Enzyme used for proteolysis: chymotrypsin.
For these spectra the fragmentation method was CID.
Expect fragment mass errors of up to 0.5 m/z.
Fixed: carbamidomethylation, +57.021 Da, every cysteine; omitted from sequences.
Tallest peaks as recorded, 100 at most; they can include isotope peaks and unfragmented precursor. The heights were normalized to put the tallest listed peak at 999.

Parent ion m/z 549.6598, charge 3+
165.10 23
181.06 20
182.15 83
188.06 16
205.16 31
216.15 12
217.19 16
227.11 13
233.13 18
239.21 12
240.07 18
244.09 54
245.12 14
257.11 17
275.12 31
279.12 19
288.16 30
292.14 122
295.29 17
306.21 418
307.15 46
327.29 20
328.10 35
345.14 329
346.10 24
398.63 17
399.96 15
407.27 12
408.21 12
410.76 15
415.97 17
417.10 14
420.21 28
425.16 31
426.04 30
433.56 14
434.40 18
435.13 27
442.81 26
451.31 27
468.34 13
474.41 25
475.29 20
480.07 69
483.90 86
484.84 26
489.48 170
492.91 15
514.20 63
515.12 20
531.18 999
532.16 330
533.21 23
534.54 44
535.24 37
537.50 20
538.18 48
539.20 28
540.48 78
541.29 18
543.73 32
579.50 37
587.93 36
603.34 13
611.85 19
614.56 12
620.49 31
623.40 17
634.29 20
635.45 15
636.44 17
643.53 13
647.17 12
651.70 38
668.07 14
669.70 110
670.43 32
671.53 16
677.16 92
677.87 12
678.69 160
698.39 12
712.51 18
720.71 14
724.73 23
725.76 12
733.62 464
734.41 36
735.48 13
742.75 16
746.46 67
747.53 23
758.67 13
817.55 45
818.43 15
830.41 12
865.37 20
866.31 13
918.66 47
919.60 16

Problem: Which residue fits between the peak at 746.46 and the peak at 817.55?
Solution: The gap comes to 71.09. The residue that fits is alanine (A), residue mass 71.04.

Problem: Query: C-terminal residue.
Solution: Tyrosine, symbol Y.

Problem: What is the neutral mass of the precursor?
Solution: M = (m/z − 1.00728) × 3 = 1645.958 Da.

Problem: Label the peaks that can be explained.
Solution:
mz,ion
182.15,y1
292.14,b2
420.21,b3
451.31,b8(2+)
489.48,b13(3+)
531.18,b4-17
532.16,b4-17 13C
620.49,b11(2+)
669.70,y12-18(2+) or y12-17(2+)
677.16,b12(2+)
678.69,y12(2+)
733.62,b13(2+)
746.46,y6
747.53,y6 13C
817.55,y7
818.43,y7 13C

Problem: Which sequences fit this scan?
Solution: YQQKPGKAPKLLIY
Confidence: near certain